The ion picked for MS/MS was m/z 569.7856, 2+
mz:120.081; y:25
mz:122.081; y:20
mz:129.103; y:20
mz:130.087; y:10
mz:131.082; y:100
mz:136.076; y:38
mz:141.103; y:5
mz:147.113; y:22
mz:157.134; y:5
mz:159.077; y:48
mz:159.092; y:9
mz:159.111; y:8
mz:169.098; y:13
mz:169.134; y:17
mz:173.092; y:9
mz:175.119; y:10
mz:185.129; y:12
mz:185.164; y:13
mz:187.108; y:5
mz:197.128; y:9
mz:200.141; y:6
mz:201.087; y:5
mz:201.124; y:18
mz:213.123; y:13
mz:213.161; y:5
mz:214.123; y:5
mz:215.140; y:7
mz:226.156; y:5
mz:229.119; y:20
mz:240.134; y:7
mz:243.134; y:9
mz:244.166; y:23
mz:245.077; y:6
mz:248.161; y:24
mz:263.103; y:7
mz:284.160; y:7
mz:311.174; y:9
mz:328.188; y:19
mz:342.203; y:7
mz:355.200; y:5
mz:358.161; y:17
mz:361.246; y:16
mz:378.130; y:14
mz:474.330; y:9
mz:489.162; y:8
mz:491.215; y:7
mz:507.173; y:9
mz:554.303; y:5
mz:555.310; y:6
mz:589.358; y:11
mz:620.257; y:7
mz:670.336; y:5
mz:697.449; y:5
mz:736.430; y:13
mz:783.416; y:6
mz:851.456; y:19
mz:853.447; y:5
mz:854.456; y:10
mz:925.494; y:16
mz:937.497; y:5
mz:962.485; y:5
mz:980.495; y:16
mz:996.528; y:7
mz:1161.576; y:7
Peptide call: SAEDFN[Deamidated]IITK (prob. 0.99)
Modified residues: deamidation on N6 | Molecular formula: C50H79N11O19 | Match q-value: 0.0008 | Precursor neutral mass: 1137.557 Da | Order not fixed by the main ion series: S1-A2
Peak identities:
mz,ion
120.081,F immonium
129.103,y1-H2O
130.087,y1-NH3
131.082,a2
147.113,y1
159.077,b2
248.161,y2
342.203,int N[Deamidated]II
361.246,y3
378.130,int DFN[Deamidated]
474.330,y4
491.215,int DFN[Deamidated]I
507.173,int EDFN[Deamidated]
589.358,y5
736.430,y6
851.456,y7
962.485,y8-H2O
980.495,y8

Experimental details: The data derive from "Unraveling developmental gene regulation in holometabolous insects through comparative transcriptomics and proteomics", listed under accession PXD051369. Organism of origin: Bombyx mori. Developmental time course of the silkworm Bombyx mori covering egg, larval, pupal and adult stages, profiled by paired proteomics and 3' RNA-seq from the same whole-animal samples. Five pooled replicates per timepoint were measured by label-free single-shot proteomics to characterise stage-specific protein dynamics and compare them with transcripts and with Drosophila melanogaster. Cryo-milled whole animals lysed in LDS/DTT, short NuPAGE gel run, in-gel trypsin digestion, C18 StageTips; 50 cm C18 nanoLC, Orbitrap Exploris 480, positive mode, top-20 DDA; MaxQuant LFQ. Conditions of this sample: material: whole animal; time: egg, freshly laid (white); stage: egg. The peptides come from proteins digested with trypsin. The measurements used Orbitrap Exploris 480 as the mass spectrometer and HCD for fragmentation.